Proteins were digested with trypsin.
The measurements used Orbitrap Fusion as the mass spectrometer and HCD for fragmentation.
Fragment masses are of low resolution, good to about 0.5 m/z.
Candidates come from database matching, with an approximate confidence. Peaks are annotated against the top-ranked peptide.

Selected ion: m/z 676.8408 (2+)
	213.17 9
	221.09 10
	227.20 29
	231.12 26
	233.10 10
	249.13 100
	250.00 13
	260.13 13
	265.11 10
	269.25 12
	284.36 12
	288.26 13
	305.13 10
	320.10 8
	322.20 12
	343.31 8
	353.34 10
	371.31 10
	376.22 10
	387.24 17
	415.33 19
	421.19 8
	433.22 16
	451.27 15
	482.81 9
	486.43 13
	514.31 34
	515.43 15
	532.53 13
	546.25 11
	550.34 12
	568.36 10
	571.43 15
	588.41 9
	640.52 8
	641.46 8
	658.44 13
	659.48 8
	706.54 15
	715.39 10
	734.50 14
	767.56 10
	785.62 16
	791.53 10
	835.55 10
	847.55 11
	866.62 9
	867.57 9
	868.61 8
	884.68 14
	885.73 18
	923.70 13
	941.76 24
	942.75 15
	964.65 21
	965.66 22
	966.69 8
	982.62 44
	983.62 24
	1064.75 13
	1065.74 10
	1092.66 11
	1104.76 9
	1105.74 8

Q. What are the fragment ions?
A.
b2: 227.20
y2: 249.13
b3: 284.36
a4: 343.31
b4-H2O: 353.34
b4: 371.31
y5: 568.36
b8-H2O: 767.56
b8: 785.62
b9-H2O: 866.62
b9: 884.68
y8: 885.73
b10-H2O: 923.70
b10: 941.76
b10 isotope: 942.75
y9-H2O: 964.65
y9: 982.62
y9 isotope: 983.62
b11: 1104.76
b11 isotope: 1105.74

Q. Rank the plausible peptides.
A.
1. LIGSPPGYVGYTE (prob. 0.99)

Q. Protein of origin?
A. Chaperone protein ClpC1, chloroplastic (CLPC1, Q9FI56), residues 686 to 698 (other genes whose proteins hold it: 4).

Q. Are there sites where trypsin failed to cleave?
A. Zero missed sites.

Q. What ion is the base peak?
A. The peak at m/z 249.13 is assigned to y2, which represents the last 2 residues (TE), charge 1+.

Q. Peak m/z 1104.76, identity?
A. Peak m/z 1104.76 -> b11: the first 11 residues (LIGSPPGYVGY), charge 1+.